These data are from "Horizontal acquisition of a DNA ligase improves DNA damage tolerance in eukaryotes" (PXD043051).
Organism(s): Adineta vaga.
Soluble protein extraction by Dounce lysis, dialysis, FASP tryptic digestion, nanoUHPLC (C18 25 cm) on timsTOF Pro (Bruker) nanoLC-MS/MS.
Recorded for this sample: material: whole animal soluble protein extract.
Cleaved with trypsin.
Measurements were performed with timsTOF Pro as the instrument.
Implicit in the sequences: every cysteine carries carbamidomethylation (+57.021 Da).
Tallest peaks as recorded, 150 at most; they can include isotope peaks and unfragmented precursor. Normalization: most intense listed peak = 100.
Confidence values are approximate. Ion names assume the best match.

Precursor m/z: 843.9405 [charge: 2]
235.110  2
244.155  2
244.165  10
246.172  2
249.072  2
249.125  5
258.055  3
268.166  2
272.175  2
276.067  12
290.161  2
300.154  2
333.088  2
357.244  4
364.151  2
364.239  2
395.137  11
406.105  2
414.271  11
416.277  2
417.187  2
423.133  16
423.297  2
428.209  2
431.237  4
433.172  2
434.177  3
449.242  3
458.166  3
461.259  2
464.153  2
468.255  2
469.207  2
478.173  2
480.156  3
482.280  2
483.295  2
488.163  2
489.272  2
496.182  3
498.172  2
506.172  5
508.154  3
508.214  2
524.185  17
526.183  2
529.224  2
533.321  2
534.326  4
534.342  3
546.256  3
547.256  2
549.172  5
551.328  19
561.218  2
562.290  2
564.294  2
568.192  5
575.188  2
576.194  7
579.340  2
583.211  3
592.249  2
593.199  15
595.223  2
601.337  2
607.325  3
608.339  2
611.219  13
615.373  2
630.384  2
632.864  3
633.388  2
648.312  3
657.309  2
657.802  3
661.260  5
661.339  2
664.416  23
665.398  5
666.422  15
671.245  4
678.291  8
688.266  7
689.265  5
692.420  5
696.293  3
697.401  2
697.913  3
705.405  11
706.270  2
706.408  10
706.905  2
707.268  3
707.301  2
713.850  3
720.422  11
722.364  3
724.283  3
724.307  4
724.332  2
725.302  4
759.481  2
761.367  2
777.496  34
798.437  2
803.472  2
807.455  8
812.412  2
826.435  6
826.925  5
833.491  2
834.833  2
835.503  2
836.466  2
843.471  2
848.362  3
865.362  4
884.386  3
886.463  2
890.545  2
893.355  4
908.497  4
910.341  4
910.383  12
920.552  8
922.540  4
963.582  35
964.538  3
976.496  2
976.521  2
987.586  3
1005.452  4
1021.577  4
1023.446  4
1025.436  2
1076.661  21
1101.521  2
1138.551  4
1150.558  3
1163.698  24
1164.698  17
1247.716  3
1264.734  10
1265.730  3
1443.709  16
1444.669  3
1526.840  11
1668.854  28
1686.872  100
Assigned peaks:
y(2) 244.165
y(3) 357.244
y(4) 414.271
y(5) 551.328
y(6) 664.416
y(7) 777.496
y(8) 963.582
y(9) 1076.661
y(10) 1163.698
y(11) 1264.734
y(11)^2 632.864
y(13) 1526.840
b(2) 276.067
b(3) 423.133
b(4) 524.185
b(5) 611.219
b(6) 724.307
b(7) 910.383
b(8) 1023.446
b(12) 1443.709
b(12)^2 722.364
y(11)-NH3 1247.716
y(12)-H2O^2 697.401
b(2)-H2O 258.055
b(4)-H2O 506.172
b(5)-H2O 593.199
b(8)-H2O 1005.452
a(3) 395.137
precursor 1686.872
internal FT 249.125
internal GLP 268.166
internal DFT 364.151
internal FTSL 449.242
y(10) iso1 1164.698
y(11) iso1 1265.730
Possible peptides:
#1 CDFTSLWIIHGLPK | 99%
Calculated monoisotopic mass: 1685.8599 Da
Error: +3.9 ppm
Explained intensity: 55%
Backbone bonds with an ion: 12 of 13
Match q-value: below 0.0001
Measured neutral mass: 1685.866 Da
Order not shown by the fragments: P13-K14